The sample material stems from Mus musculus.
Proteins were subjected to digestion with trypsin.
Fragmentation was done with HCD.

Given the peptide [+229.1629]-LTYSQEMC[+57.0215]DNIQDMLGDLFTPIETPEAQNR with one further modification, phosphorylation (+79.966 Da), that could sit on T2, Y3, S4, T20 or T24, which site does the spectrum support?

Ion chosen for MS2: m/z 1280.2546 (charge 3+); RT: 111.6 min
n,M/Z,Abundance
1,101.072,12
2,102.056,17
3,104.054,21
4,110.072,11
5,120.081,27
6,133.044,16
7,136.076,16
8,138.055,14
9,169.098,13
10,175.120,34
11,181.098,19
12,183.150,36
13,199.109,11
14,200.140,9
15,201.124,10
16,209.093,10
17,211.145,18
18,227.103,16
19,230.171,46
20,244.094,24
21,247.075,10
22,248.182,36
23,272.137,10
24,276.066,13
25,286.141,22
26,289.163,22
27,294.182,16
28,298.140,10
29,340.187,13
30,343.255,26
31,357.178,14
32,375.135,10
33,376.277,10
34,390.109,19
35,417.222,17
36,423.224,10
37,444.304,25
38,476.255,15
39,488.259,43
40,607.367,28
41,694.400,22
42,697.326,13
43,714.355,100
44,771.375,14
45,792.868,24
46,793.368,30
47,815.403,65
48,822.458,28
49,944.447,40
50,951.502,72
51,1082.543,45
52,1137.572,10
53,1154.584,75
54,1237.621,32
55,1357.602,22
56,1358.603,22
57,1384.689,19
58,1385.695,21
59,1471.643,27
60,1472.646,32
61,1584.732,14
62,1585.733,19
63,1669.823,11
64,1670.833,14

Compatible with y7 at 815.403, y8 at 944.447 and y10 at 1154.584: T20. Not compatible: T24. Take b5 at 822.458, b6 at 951.502 and b7 at 1082.543: this evidence fits T20 and not S4. Checked against b5 at 822.458, b6 at 951.502 and b7 at 1082.543: T20 fits, no fit for Y3. It is on T20, making the peptide [+229.1629]-LTYSQEMC[+57.0215]DNIQDMLGDLFT[+79.9663]PIETPEAQNR.

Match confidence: 99%
Peak identities:
- 714.36: y6
- 1154.58: y10
- 951.50: b6
- 815.40: y7
- 230.17: whole tag
- 1082.54: b7
- 488.26: y4
- 944.45: y8
- 183.15: int. PI-CO
- 175.12: y1
- 1237.62: y11-H3PO4
- 1472.65: b10 isotope
- 822.46: b5
- 607.37: b3
- 120.08: immonium F
- 1471.64: b10
- 343.26: b1
- 444.30: b2
- 244.09: int. QD
- 289.16: y2
- 286.14: int. LGD
- 694.40: b4
- 1358.60: b9 isotope
- 1357.60: b9
- 104.05: immonium M
- 1385.70: y12-H3PO4 isotope
- 1384.69: y12-H3PO4
- 390.11: int. C[+57.0215]DN
- 1585.73: b11 isotope
- 181.10: int. TP-H2O
- 211.15: int. PI
- 417.22: y3
- 102.06: immonium E
- 133.04: immonium C(cam)
- 136.08: immonium Y
- 227.10: int. PE
- 1584.73: b11
- 357.18: int. IQD
- 1670.83: y15-H3PO4 isotope
- 276.07: int. C[+57.0215]D
- 697.33: y6-NH3
- 340.19: int. PIE
- 101.07: immonium Q
- 199.11: int. TP
- 1669.82: y15-H3PO4
- 375.14: int. QDM
- 247.08: int. DM
- 298.14: int. PEA
- 272.14: y2-NH3
- 209.09: int. PE-H2O